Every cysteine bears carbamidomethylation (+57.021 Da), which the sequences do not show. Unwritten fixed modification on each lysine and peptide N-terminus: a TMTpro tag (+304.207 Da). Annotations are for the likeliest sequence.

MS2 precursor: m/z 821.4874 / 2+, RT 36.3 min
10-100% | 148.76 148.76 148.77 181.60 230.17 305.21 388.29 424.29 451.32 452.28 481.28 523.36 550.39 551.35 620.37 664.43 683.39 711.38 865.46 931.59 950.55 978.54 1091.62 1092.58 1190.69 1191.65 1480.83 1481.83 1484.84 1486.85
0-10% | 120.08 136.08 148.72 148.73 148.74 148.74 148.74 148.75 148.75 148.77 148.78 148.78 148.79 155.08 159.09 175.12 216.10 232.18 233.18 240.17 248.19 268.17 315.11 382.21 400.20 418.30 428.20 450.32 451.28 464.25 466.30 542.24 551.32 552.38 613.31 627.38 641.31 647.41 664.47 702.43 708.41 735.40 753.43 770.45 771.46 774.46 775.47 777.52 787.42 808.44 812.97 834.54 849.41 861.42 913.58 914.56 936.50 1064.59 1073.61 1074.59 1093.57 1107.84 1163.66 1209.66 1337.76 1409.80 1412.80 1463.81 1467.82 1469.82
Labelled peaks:
y1	451.32
y2	550.39
y3	664.43
y4	777.52
y5	834.54
y6	931.59
y6++	466.30
y7	1091.62
y8	1190.69
b1	452.28
b2	551.35
b3	711.38
b4	808.44
b5	865.46
b6	978.54
b7	1092.58
b8	1191.65
y3-NH3	647.41
y6-NH3	914.56
a1	424.29
a2	523.36
a3	683.39
a6	950.55
a7	1064.59
a8	1163.66
precursor-NH3++	812.97
internal PG	155.08
internal PGI	268.17
internal CPG	315.11
internal PGIN	382.21
internal CPGI	428.20
internal PGINV	481.28
Imm-F	120.08
whole tag	305.21
Assignment: FVCPGINVK
Reliability: 0.99
Formula: C63[13C]14H126N14[15N]4O18S
Calculated monoisotopic mass: 1640.9569 Da
Matched intensity: 66%
Bond coverage: 8 of 8
Order taken from the database: none

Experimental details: The sample was sourced from Mus musculus. Sample details: multiplex: pooled TMTpro-16plex channels of mixed experimental conditions. Cleavage enzyme: trypsin. The mass spectrometer used was Orbitrap Eclipse, with HCD as the fragmentation method.